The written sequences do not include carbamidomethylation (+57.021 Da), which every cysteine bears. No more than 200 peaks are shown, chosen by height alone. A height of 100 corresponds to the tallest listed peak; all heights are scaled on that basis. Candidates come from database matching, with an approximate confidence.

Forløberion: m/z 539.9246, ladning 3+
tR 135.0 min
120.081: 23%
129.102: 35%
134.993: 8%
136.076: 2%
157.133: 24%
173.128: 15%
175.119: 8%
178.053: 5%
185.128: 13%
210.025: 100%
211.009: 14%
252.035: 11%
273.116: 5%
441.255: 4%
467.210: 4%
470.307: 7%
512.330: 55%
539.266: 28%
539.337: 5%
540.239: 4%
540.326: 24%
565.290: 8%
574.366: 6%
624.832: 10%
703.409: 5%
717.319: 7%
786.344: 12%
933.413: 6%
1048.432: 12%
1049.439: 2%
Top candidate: LASGQLDFGAHCWR - probable
Modifications: only the fixed ones
Calculated monoisotopic mass: 1616.7518 Da
Explained intensity: 25%
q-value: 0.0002
Protein match: Translocation and assembly module TamB C-terminal domain-containing protein (PP_2893, Q88IV6)
Protein positions: 673-686
Taxon: Pseudomonas putida
Measured neutral mass: 1616.752 Da
Identified fragments: 175.12 = y1 | 786.34 = y6 | 933.41 = y7 | 467.21 = y7^2 | 1048.43 = y8 | 717.32 = y12^2 | 185.13 = b2 | 157.13 = a2 | 273.12 = internal-SGQ | 120.08 = immonium F | 1049.44 = y8 M+1

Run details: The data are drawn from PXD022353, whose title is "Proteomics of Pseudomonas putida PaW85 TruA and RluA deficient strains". Derived from Pseudomonas putida KT2440. Sample conditions: strain: PaW85 (KT2440 isogenic); material: whole cells; genotype: truA deletion; medium: M9 glucose + casamino acids; time: mid-log phase. Digestion: trypsin. The instrument in this experiment was LTQ Orbitrap XL.